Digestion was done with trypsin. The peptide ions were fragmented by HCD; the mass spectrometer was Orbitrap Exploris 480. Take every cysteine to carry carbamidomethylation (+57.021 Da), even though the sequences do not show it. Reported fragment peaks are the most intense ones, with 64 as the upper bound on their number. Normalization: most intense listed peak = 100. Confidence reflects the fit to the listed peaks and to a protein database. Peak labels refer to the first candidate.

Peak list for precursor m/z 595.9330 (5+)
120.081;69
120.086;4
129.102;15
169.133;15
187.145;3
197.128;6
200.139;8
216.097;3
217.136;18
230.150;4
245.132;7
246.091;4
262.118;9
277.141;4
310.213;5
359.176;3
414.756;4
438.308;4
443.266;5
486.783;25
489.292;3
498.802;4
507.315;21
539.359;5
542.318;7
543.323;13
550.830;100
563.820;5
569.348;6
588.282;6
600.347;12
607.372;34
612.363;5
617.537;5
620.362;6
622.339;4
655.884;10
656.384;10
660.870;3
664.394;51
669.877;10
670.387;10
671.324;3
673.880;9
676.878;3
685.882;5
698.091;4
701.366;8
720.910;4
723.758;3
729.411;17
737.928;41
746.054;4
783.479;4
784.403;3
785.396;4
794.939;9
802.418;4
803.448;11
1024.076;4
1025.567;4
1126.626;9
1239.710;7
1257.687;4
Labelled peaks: 507.315 y9++; 550.830 y10++; 607.372 y11++; 664.394 y12++; 443.266 y12+++; 737.928 y13++; 803.448 y14++; 245.132 b2; 359.176 b3; 588.282 b5; 701.366 b6; 802.418 b7; 1126.626 b10; 563.820 b10++; 1239.710 b11; 620.362 b11++; 685.882 b12++; 129.102 y1-H2O; 498.802 y9-NH3++; 542.318 y10-NH3++; 655.884 y12-NH3++; 729.411 y13-NH3++; 794.939 y14-NH3++; 784.403 b7-H2O; 785.396 b7-NH3; 676.878 b12-H2O++; 217.136 a2; 169.133 internal-PV-CO; 197.128 internal-PV; 216.097 internal-NT; 230.150 internal-TK; 246.091 internal-MN; 262.118 internal-FN; 310.213 internal-PVL; 438.308 internal-KPVL; 120.081 immonium F; 656.384 y12-NH3++ isotope
Proposed sequence: IMNTQLTKPVLMMFNISGPIRSVTRK (99%)
Chemical formula: C131H227N37O35S3 | Intensity explained: 77% | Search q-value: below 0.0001 | Measured neutral mass: 2974.629 Da | Stretches of unproven order: I1-M2, T4-Q5, K8-V10, G18-K26